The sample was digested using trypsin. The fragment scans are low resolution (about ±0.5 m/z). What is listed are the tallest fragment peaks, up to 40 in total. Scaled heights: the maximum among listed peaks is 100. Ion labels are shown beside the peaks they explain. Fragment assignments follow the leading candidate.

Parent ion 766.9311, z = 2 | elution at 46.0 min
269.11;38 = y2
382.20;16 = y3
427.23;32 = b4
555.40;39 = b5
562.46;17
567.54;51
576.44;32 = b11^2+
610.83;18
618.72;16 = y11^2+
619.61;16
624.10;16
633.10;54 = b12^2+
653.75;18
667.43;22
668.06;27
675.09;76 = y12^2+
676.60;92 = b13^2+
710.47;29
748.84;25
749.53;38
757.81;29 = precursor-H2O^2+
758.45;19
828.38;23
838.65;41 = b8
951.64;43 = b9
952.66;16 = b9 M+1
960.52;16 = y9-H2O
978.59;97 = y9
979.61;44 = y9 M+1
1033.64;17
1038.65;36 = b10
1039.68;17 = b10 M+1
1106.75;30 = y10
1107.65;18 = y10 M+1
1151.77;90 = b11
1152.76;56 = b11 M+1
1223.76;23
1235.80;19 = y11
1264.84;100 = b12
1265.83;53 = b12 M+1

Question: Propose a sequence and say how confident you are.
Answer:
  ALLEKPGELSLLSY (0.99)